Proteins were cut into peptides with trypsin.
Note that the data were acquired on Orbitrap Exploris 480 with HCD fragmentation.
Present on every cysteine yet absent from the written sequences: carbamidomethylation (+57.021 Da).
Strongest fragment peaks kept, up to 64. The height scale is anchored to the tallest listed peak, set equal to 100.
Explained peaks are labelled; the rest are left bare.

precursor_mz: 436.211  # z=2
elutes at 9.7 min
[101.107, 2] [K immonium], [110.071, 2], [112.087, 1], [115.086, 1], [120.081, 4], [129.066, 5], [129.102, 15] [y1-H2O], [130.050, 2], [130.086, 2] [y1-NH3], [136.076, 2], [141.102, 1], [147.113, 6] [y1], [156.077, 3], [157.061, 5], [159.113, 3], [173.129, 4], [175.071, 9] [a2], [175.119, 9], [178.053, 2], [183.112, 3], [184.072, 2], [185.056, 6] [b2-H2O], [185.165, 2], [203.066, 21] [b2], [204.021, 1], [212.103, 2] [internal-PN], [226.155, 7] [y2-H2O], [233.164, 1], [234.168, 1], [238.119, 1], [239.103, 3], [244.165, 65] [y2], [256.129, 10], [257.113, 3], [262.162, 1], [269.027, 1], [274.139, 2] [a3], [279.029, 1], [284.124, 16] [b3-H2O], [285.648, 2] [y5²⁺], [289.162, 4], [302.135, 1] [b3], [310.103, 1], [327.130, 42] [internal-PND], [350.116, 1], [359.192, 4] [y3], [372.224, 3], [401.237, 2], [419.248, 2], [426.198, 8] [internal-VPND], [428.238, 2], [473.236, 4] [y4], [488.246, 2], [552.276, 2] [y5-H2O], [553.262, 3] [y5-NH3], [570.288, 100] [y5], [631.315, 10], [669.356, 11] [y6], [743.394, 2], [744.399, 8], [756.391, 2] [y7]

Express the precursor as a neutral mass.
870.407 Da, calculated as (m/z − 1.00728) × 2.

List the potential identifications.
N[+0.9840]SVPNDPK
Conf.: very strong

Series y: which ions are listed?
y1, y2, y3, y4, y5, y6 and y7.